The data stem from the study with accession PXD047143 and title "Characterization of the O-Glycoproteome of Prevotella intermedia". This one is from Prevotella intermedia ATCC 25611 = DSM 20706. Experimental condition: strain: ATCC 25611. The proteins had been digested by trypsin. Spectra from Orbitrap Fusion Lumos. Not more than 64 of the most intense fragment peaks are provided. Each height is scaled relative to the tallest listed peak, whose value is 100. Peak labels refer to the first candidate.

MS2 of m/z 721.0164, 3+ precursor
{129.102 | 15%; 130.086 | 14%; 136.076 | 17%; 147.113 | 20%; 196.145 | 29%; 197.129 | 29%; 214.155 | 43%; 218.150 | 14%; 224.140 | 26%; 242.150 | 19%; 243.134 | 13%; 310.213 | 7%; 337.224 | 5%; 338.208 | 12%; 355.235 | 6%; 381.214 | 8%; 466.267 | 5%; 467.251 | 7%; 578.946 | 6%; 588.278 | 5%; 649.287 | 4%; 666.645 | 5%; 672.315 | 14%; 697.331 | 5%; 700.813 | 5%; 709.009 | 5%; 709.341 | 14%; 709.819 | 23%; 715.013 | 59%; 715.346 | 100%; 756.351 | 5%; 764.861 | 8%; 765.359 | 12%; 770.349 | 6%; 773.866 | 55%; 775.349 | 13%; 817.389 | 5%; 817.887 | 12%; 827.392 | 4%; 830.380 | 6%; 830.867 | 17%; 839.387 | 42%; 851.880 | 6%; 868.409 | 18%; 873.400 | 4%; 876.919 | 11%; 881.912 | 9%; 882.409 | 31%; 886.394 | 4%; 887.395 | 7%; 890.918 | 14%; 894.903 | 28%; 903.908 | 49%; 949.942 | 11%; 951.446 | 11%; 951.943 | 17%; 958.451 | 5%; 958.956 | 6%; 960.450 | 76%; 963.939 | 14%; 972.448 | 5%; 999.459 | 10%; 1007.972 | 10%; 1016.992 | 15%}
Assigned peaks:
147.113 → y1 +K
218.150 → y2 +A
381.214 → y3 +Y
773.866 → y13(2+)
839.387 → y14(2+) +M
903.908 → y15(2+) +E
960.450 → y16(2+) +I
1016.992 → y17(2+) +L
242.150 → b2 +QL
355.235 → b3 +I
129.102 → y1-18
130.086 → y1-17
764.861 → y13-18(2+)
765.359 → y13-17(2+)
830.380 → y14-18(2+)
830.867 → y14-17(2+)
894.903 → y15-18(2+)
951.446 → y16-18(2+)
951.943 → y16-17(2+)
224.140 → b2-18
337.224 → b3-18
338.208 → b3-17
466.267 → b4-18
467.251 → b4-17
214.155 → a2
715.013 → parent-18(3+)
715.346 → parent-17(3+)
243.134 → internal IE
136.076 → Imm-Y
Interpretation: QLIEMPALNYQVVNEYAK with a calcium ion in place of two protons (+37.947 Da) (unlocalised) [40%]; alternatively another sequence or form [60%]
Measured neutral mass: 2160.027 Da